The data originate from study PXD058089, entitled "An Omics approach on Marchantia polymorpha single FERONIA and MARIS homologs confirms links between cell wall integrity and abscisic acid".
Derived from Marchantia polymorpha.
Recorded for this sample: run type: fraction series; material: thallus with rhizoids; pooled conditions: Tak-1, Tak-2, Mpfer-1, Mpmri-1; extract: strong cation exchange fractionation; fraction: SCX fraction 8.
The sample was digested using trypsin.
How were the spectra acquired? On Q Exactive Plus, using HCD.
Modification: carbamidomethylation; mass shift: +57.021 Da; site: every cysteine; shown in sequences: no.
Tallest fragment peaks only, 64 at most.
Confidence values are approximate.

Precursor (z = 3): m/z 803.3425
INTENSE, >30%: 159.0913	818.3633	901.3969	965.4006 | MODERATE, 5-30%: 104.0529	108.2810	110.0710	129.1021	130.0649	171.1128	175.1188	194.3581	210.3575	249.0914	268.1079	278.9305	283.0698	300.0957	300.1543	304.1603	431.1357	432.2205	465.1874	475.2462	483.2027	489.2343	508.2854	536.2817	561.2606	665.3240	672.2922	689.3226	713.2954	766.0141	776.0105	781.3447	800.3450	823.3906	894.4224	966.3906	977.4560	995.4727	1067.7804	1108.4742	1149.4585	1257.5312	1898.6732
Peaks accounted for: {"y1+": 175.1188, "y2+": 304.1603, "y3+": 432.2205, "y4+": 561.2606, "y5+": 689.3226, "y6+": 818.3633, "y7+": 965.4006, "y7++": 483.2027, "b2+": 171.1128, "b3+": 300.1543, "b5+": 536.2817, "b6+": 665.3240, "b8+": 823.3906, "b9+": 894.4224, "b10+": 995.4727, "b12+": 1257.5312, "y5-NH3+": 672.2922, "y6-H2O+": 800.3450, "y7-CH4SO+": 901.3969, "b10-H2O+": 977.4560, "b10-H2O++": 489.2343, "a5+": 508.2854, "internal TM[Oxidation]": 249.0914, "imm. M": 104.0529, "imm. H": 110.0710, "imm. W": 159.0913}
Sequence: IGEVHEGTATM[Oxidation]DWM[Oxidation]EQEQER, probability 99%
Molecular formula: C98H150N28O39S2
Calculated monoisotopic mass: 2407.0056 Da
Matched intensity: 72%
Bonds covered: 15 of 19
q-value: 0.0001
From protein: Elongation factor G, chloroplastic (AXG93_4577s1040, A0A176W5Y1)
Residues: 132-151
Precursor neutral mass: 2407.006 Da
Residues whose order the peaks leave open: I1-G2, V4-H5, G7-T8, M11-D12